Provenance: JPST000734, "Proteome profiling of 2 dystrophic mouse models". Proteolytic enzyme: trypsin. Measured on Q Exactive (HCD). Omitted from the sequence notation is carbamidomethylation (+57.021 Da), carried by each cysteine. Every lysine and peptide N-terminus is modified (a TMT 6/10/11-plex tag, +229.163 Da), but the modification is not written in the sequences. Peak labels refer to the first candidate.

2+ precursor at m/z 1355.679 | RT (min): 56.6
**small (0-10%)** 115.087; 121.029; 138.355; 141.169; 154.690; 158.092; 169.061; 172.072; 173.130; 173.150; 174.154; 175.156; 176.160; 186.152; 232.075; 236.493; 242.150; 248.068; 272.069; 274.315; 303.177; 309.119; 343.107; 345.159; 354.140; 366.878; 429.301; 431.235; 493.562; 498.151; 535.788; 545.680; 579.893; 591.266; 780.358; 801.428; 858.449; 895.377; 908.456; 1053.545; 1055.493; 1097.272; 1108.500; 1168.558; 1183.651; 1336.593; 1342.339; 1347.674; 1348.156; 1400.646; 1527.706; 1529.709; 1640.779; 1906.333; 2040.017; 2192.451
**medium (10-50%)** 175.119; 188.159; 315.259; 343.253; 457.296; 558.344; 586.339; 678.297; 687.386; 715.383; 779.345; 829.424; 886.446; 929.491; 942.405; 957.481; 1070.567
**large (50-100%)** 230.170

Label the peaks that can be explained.
175.119 -> y(1) | 303.177 -> y(2) | 431.235 -> y(4) | 591.266 -> y(5) | 678.297 -> y(6) | 779.345 -> y(7) | 942.405 -> y(8) | 1055.493 -> y(9) | 1527.706 -> y(13) | 1640.779 -> y(14) | 343.253 -> b(1) | 457.296 -> b(2) | 586.339 -> b(3) | 715.383 -> b(4) | 829.424 -> b(5) | 886.446 -> b(6) | 957.481 -> b(7) | 1070.567 -> b(8) | 1183.651 -> b(9) | 158.092 -> y(1)-NH3 | 1053.545 -> b(8)-NH3 | 315.259 -> a(1) | 429.301 -> a(2) | 558.344 -> a(3) | 687.386 -> a(4) | 801.428 -> a(5) | 858.449 -> a(6) | 929.491 -> a(7) | 172.072 -> int NG | 232.075 -> int CA | 242.150 -> int LQ | 248.068 -> int SC | 345.159 -> int CAL | 230.170 -> intact tag

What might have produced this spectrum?
LNEENGALLQCALLYTSCAGQR 0.99

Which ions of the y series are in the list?
y1, y2, y4, y5, y6, y7, y8, y9, y13 and y14.

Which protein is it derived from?
SEC24 homolog C, COPII coat complex component (Sec24c, G3X972), residues 801 to 822.

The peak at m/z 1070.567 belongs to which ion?
The signal at m/z 1070.567 corresponds to b(8), namely the first 8 residues (LNEENGAL), charge 1+.